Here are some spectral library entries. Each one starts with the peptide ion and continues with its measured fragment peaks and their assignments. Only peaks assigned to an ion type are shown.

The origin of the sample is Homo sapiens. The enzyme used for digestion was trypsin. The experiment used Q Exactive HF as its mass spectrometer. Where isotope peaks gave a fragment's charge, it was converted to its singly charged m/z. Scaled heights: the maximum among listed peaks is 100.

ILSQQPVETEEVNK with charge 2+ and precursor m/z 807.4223
199.180 35 a2
227.175 31 b2
261.156 18 y2
314.205 9 b3
344.156 12 internal SQQ
442.258 8 b4
457.238 8 internal LSQQ
489.260 8 y4
685.299 14 internal PVETEE
719.363 12 y6
848.392 12 y7
1044.524 100 y9
Chance of being right: 99%

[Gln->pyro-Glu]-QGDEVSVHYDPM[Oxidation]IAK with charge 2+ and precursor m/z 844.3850
147.112 14 y1
200.140 6 y2-H2O
218.150 25 y2
284.087 10 b3
331.234 9 y3
395.121 5 b4-H2O
413.129 47 b4
416.156 16 internal HYD
484.204 13 a5
495.739 7 y8++
511.324 55 y5-CH4SO
512.197 26 b5
575.321 100 y5
581.219 27 b6-H2O
599.229 13 b6
626.352 5 y6-CH4SO
680.288 10 b7-H2O
690.345 12 y6
789.410 9 y7-CH4SO
807.364 6 a8
835.357 13 b8
835.876 16 parent-NH3++
853.412 9 y7
926.474 7 y8-CH4SO
990.470 10 y8
998.419 6 b9
999.427 8 b9 isotope
1089.543 5 y9
1176.573 14 y10
1210.502 11 b11
Chance of being right: 99%